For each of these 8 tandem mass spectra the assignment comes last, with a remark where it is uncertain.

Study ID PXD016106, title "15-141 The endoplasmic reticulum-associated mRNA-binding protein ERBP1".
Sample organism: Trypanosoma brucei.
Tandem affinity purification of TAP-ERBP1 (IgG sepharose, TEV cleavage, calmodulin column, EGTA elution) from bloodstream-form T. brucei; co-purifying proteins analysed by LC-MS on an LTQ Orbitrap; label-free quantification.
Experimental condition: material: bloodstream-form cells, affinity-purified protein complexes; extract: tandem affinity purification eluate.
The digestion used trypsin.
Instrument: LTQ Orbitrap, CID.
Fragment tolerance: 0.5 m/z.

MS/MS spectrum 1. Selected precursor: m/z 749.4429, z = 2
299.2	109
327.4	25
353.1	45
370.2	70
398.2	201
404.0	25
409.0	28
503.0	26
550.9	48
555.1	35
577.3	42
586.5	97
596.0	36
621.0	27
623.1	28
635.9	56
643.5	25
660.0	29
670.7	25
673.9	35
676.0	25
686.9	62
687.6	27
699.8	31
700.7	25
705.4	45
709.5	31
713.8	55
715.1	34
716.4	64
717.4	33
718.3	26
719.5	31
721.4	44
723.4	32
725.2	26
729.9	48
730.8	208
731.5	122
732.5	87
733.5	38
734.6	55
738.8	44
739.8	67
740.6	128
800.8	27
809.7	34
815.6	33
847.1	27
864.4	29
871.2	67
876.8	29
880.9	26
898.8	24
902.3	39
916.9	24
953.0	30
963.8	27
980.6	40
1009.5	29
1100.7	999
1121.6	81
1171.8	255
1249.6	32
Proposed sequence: VGAVAPTPIILFGSR [strong]
Assignments: {"1100.7": "y(10)", "1171.8": "y(11)", "398.2": "b(5)", "740.6": "precursor-H2O^2", "299.2": "a(4)", "586.5": "y(11)^2", "327.4": "b(4)"}

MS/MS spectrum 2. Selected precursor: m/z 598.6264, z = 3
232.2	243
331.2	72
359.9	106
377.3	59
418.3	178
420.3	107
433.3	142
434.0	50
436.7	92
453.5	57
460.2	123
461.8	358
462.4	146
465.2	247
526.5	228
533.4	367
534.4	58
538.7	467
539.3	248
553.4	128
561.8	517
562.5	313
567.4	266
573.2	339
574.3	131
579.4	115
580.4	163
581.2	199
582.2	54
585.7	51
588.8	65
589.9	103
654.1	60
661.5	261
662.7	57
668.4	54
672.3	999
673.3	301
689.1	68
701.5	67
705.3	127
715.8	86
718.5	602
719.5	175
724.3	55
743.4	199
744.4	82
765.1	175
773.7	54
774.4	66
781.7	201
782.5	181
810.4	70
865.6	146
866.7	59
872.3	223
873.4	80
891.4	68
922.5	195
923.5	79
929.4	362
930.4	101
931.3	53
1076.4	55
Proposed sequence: SC(cam)VIIVAEGFGQDWGR [very strong]
Assignments: {"672.3": "b(6)", "718.5": "y(6)", "561.8": "y(10)^2", "538.7": "b(10)^2", "533.4": "y(4)", "929.4": "b(9)", "461.8": "y(8)^2", "573.2": "b(5)", "673.3": "b(6)+i", "567.4": "b(11)^2", "661.5": "y(5)", "465.2": "b(9)^2", "232.2": "y(2)", "526.5": "y(9)^2", "872.3": "b(8)", "743.4": "b(7)", "922.5": "y(8)", "418.3": "y(3)", "719.5": "y(6)+i", "765.1": "y(14)-H2O^2", "865.6": "y(7)", "433.3": "y(7)^2", "574.3": "b(5)+i", "460.2": "b(4)", "359.9": "y(6)^2", "930.4": "b(9)+i", "436.7": "b(8)^2", "744.4": "b(7)+i", "873.4": "b(8)+i", "923.5": "y(8)+i", "331.2": "y(5)^2", "810.4": "b(15)^2", "689.1": "b(13)^2", "701.5": "y(6)-NH3", "866.7": "y(7)+i", "534.4": "y(4)+i", "724.3": "y(13)^2"}

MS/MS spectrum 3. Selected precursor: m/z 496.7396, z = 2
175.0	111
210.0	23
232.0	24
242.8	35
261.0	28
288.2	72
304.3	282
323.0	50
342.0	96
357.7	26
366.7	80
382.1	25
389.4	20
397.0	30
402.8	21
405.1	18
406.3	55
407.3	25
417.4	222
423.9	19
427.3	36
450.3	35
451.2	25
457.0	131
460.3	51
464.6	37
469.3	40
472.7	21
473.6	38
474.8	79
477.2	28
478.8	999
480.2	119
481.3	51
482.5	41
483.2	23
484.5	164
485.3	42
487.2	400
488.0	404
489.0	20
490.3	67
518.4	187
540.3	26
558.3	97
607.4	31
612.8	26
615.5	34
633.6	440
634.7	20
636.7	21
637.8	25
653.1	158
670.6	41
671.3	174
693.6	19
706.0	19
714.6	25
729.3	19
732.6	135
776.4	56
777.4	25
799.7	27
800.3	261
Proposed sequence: EMVDTLER [very strong]
Assignments: {"633.6": "y(5)", "488.0": "precursor-H2O^2", "304.3": "y(2)", "800.3": "b(7)-H2O", "417.4": "y(3)", "518.4": "y(4)", "671.3": "b(6)-H2O", "732.6": "y(6)", "175.0": "y(1)", "558.3": "b(5)-H2O", "366.7": "y(6)^2", "261.0": "b(2)", "634.7": "y(5)+i"}

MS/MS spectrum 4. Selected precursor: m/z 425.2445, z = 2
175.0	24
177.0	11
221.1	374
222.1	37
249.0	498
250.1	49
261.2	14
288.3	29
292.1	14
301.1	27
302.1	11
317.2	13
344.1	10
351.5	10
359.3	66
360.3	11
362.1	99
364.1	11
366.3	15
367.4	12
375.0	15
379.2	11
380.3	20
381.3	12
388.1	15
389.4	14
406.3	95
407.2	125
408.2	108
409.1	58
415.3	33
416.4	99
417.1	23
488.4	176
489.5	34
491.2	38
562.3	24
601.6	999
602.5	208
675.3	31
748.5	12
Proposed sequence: TFLEALR [very strong]
Assignments: {"601.6": "y(5)", "249.0": "b(2)", "221.1": "a(2)", "602.5": "y(5)+i", "488.4": "y(4)", "362.1": "b(3)", "416.4": "precursor-H2O^2", "359.3": "y(3)", "491.2": "b(4)", "489.5": "y(4)+i", "675.3": "b(6)", "288.3": "y(2)", "301.1": "y(5)^2", "175.0": "y(1)", "562.3": "b(5)", "360.3": "y(3)+i"}

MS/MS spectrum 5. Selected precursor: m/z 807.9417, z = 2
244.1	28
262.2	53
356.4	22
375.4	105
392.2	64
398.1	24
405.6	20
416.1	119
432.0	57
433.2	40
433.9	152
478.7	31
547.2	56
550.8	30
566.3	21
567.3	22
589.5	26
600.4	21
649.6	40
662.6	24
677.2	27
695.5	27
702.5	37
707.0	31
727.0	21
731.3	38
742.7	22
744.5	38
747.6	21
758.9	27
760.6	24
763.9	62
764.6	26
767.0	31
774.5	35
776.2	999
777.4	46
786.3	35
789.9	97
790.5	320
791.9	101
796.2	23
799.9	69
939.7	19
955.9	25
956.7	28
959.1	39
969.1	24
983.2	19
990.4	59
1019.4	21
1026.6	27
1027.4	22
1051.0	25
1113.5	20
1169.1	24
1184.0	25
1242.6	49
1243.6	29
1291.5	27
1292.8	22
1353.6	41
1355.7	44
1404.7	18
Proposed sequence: (ac)-M(ox)EIIDRPLSEIIK [strong]
Assignments: {"1242.6": "b(10)", "1355.7": "b(11)", "702.5": "y(6)", "1243.6": "b(10)+i", "1026.6": "b(8)", "589.5": "y(5)", "356.4": "y(3)-NH3", "1027.4": "b(8)+i", "1113.5": "b(9)"}

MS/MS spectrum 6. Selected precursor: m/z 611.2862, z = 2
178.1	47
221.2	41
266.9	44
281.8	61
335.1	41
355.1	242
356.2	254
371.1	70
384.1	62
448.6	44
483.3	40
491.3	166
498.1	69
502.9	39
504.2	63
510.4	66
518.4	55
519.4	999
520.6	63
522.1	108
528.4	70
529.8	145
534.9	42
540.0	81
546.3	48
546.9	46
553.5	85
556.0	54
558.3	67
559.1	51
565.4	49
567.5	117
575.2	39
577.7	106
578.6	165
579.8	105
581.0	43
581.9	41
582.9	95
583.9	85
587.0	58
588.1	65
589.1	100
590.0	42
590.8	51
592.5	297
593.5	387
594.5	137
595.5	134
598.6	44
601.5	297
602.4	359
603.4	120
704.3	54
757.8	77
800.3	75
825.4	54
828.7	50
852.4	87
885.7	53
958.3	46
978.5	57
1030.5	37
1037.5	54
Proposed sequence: no peptide assigned

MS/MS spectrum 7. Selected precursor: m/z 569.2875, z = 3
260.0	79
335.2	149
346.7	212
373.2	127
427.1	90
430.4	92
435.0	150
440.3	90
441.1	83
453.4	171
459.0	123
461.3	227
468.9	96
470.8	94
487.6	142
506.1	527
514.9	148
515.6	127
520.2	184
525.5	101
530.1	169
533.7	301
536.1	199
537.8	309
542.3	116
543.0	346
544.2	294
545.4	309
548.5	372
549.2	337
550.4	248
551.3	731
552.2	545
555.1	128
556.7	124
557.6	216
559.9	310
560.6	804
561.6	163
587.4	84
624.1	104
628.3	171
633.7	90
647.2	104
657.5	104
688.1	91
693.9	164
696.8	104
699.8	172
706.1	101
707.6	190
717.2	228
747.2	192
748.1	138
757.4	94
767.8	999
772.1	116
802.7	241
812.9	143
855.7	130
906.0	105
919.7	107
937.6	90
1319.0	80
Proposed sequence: TATGNETTLTEQQRR [moderate]
Assignments: {"767.8": "y(13)^2", "560.6": "b(11)^2", "551.3": "b(11)-H2O^2", "717.2": "y(12)^2", "757.4": "b(14)-H2O^2", "427.1": "b(5)-H2O", "587.4": "y(4)"}

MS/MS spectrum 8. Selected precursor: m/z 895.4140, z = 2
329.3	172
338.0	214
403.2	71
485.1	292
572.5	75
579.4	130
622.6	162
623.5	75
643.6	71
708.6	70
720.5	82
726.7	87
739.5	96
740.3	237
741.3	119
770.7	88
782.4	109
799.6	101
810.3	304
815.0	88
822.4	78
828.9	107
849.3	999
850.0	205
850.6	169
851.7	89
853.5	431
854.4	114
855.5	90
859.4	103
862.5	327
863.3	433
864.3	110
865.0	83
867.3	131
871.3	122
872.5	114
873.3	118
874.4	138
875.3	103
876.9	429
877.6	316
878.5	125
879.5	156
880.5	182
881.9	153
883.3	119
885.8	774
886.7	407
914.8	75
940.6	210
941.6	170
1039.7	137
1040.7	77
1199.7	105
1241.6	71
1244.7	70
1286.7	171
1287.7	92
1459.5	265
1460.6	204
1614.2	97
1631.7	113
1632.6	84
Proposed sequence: not identified